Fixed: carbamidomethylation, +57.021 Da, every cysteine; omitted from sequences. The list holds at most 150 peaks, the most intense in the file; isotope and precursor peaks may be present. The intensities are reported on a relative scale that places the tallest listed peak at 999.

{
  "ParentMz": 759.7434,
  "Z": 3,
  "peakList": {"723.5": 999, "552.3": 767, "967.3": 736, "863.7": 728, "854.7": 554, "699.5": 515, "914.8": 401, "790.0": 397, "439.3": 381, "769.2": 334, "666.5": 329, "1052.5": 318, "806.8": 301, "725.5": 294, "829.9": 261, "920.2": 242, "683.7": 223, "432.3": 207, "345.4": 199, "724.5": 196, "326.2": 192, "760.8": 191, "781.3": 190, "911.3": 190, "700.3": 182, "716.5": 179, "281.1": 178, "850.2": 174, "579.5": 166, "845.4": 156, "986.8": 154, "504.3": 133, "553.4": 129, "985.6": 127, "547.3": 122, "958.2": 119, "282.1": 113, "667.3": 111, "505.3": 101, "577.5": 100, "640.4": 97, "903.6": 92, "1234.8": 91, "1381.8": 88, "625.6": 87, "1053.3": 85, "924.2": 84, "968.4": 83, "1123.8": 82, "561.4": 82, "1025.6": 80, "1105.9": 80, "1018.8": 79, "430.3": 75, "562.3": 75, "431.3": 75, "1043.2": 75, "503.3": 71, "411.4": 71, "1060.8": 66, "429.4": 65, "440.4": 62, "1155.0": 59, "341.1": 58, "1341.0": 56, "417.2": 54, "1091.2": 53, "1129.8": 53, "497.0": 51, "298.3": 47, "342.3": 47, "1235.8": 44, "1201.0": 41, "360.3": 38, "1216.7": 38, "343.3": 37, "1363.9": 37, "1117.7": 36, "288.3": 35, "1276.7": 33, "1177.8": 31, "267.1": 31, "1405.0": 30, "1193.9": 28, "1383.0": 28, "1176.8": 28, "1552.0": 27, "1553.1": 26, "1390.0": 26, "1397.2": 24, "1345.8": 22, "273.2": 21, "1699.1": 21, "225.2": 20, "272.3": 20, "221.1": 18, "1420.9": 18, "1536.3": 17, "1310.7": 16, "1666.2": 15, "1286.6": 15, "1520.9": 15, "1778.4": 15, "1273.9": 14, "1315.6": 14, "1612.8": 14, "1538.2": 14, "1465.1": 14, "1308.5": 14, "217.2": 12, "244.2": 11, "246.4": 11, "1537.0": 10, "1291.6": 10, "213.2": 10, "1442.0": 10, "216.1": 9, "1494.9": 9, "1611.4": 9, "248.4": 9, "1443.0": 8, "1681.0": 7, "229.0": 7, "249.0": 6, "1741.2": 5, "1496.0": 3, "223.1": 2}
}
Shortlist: {"[Delta:H(2)C(2)]-LGELLFPSSLAGETLGSFSGLR": 0.90}
Mods: an acetaldehyde adduct on the N-terminus
Calculated mass: 2276.2052 Da
Precursor mass error: +1.4 ppm
Protein: Nuclear pore complex protein Nup214 (NUP214, P35658)
Residues: 1317-1338
Taxon: Homo sapiens
Residues the ladder does not order: L1-E3, P7-A11, G12-L15
Explained peaks: 288.3: y2, 298.3: a3, 326.2: b3, 345.4: y3, 411.4: a4, 432.3: y4, 439.3: b4, 440.4: b4 M+1, 552.3: b5, 553.4: b5 M+1, 561.4: y5-H2O, 579.5: y5, 666.5: y6, 667.3: y6 M+1, 699.5: b6, 700.3: b6 M+1, 723.5: y7, 724.5: y7 M+1, 769.2: b15-H2O 2+, 790.0: y16 2+, 806.8: b16 2+, 850.2: b17 2+, 854.7: y17-H2O 2+, 863.7: y17 2+, 911.3: y18-H2O 2+, 914.8: b18-H2O 2+, 920.2: y18 2+, 958.2: b19-H2O 2+, 967.3: b19 2+, 986.8: b20-H2O 2+, 1043.2: b21-H2O 2+, 1052.5: b21 2+, 1060.8: y21-H2O 2+, 1123.8: y11, 1699.1: b17

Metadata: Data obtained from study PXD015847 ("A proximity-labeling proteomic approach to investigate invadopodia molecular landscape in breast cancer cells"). The biological material was derived from Homo sapiens. BioID proximity biotinylation was used to map the in-cell neighbours of the invadopodia protein Tks5 in MDA-MB-231 breast cancer cells seeded on gelatin. Biotinylated proteins captured from cells expressing full-length Tks5-BirA*, PX-domain-deleted Tks5-BirA* (short form, not localized to invadopodia) or BirA* alone were compared by label-free quantification, with biological duplicates each injected three times. The sample: strain: MDA-MB-231; material: cells; extract: avidin pulldown of biotinylated proteins. The proteins underwent trypsin digestion. MS/MS acquired on LTQ Orbitrap Velos. MS2 resolution: low (0.5 m/z tolerance).